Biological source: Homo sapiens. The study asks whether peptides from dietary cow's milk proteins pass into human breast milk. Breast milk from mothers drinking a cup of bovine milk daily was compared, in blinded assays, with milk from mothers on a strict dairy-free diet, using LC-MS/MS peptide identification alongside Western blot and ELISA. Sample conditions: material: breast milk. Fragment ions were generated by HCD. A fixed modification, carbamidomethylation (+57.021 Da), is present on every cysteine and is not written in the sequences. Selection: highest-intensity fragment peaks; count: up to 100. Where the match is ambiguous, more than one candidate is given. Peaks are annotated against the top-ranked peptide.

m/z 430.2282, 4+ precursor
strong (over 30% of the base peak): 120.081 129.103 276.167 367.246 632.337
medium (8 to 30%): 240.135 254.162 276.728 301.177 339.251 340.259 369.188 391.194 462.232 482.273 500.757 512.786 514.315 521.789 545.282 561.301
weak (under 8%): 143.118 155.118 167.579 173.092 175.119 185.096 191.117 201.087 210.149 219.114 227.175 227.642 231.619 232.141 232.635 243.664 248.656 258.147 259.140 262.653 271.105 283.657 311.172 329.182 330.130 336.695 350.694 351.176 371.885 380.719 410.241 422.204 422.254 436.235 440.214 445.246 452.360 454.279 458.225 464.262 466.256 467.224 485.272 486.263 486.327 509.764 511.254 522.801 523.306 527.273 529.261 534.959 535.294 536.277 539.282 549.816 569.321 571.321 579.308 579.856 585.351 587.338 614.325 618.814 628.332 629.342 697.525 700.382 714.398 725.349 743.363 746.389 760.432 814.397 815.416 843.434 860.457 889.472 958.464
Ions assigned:
175.119: y1 +R
276.167: y2 +T
391.194: y3 +D
462.232: y4 +A
231.619: y4++
561.301: y5 +V
632.337: y6 +A
760.432: y7 +K
380.719: y7++
889.472: y8 +E
445.246: y8++
509.764: y9++ +E
545.282: y10++ +A
618.814: y11++ +F
534.959: y14+++ +PRL
369.188: b3 +DPR
185.096: b3++
482.273: b4 +L
629.342: b5 +F
700.382: b6 +A
350.694: b6++
958.464: b8 +EE
579.308: b10++ +KA
259.140: y2-NH3
614.325: y6-H2O
436.235: y8-H2O++
500.757: y9-H2O++
536.277: y10-H2O++
351.176: b3-H2O
464.262: b4-H2O
232.635: b4-H2O++
454.279: a4
173.092: internal AE-CO
191.117: internal FA-CO
201.087: internal AE
219.114: internal FA
240.135: internal EK-H2O
254.162: internal PR
258.147: internal EK
311.172: internal EKA-H2O
329.182: internal EKA
330.130: internal AEE
367.246: internal PRL
458.225: internal AEEK
514.315: internal PRLF
585.351: internal PRLFA
714.398: internal PRLFAE
120.081: imm. F
Proposed peptides:
1. DPRLFAEEKAVADTR [99%]
Modifications: none; Precursor error: +2.4 ppm; Cleavages seen: 13 of 14; Organism: Homo sapiens; Measured neutral mass: 1716.884 Da; Residues the ladder does not order: P2-R3